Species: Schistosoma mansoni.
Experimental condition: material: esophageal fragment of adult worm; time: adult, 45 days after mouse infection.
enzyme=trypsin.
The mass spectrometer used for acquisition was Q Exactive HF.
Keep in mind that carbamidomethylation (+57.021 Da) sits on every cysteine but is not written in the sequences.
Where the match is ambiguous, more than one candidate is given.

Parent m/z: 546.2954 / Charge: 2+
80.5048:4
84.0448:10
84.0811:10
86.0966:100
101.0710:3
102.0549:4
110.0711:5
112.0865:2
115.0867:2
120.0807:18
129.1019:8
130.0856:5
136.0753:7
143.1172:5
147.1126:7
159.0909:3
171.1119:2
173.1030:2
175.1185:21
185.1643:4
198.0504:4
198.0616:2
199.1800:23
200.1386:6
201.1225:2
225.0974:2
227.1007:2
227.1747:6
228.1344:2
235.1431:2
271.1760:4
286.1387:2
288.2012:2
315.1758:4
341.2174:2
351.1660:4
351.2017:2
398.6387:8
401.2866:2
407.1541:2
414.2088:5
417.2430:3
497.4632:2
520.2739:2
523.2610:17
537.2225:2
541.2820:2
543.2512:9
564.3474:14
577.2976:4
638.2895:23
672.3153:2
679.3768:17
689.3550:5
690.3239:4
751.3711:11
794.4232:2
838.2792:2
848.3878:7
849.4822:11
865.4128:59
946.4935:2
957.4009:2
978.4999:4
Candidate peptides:
1) IINIDFNSR: 99%
PTMs: none
Error: -0.8 ppm
Share of listed intensity explained: 59%
Backbone bonds with an ion: 6 of 8
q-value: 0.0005
Protein match: LTD domain-containing protein (A0A5K4FB57)
Residues: 473-481
Measured neutral mass: 1090.576 Da
Stretches of unproven order: F6-S8
Peak annotations: [(175.1185, "y1"), (523.2610, "y4"), (638.2895, "y5"), (751.3711, "y6"), (865.4128, "y7"), (978.4999, "y8"), (227.1747, "b2"), (341.2174, "b3"), (848.3878, "y7-NH3"), (199.1800, "a2"), (200.1386, "IN-CO internal"), (228.1344, "IN internal"), (86.0966, "imm. L/I"), (112.0865, "imm. R-NH3"), (120.0807, "imm. F")]